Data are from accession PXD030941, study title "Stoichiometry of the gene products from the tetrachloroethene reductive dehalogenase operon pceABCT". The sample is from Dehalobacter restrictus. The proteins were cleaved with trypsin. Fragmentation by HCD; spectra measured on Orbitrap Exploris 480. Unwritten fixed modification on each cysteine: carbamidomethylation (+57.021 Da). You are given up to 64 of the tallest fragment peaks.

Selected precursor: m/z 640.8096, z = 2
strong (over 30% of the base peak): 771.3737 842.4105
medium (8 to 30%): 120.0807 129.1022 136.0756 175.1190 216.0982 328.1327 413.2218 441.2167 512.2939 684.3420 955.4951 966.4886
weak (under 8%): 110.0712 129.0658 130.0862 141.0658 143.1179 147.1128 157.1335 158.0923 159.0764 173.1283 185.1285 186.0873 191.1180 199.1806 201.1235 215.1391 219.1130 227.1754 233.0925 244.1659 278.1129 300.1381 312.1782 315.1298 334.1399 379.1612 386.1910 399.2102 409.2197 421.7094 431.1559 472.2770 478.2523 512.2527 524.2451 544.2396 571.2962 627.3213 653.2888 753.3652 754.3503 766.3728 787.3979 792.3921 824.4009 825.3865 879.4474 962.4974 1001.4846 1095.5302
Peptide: NAESLLEDYAR (prob. 99%)
Molecular formula: C54H85N15O21; Theoretical neutral mass: 1279.6044 Da; Mass error: +0.2 ppm; Explained intensity: 16%; Bonds covered: 7 of 10; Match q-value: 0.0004; Protein: NAD-dependent epimerase/dehydratase family protein (GQ588_09990, A0A857DJQ2); Protein positions: 109-119; Species: Dehalobacter restrictus; Observed mass: 1279.605 Da; Residues whose order the peaks leave open: N1-A2, S4-L5, Y9-A10
Peak annotations: 136.0756 = immonium Y; 158.0923 = a2; 175.1190 = y1; 186.0873 = b2; 315.1298 = b3; 409.2197 = y3; 524.2451 = y4; 653.2888 = y5; 766.3728 = y6; 966.4886 = y8; 1095.5302 = y9